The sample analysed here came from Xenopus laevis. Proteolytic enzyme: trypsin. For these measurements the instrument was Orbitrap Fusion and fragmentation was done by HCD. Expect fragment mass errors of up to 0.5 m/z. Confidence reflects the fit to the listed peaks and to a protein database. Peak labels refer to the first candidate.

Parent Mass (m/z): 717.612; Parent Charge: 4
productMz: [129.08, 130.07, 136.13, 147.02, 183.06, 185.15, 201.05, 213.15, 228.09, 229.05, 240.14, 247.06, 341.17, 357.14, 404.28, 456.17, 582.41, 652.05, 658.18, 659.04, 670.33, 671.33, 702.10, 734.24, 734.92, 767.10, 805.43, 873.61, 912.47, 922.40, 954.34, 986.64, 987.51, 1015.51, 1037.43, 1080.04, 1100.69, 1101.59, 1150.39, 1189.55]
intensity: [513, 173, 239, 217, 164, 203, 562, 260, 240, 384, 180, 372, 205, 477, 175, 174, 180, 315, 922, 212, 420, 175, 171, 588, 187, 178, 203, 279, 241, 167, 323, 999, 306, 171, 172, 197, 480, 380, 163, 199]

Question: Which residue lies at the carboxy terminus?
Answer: The residue is lysine (K).

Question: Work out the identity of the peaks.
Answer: 147.02 is y1 +K, 670.33 is y6, 404.28 is y7++ +H, 922.40 is y8 +D, 1037.43 is y9 +D, 873.61 is y15++, 986.64 is y17++ +PE, 658.18 is y17+++, 1100.69 is y19++ +PM, 734.24 is y19+++, 767.10 is y20+++ +V, 229.05 is b2 +VE, 357.14 is b3 +Q, 456.17 is b4 +V, 129.08 is y1-H2O, 201.05 is a2, 1150.39 is y10 or y20++, 671.33 is y6 13C

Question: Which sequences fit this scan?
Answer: VEQVLVPMPEHSELEIDDHPVAQQK (prob. 0.99)

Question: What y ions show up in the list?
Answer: y1, y6, y7, y8, y9, y15, y17, y19 and y20.

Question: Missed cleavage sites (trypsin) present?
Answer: Missed sites: 0.

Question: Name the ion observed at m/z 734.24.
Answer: Peak at m/z 734.24, assigned y19+++: the last 19 residues (PMPEHSELEIDDHPVAQQK), charge 3+.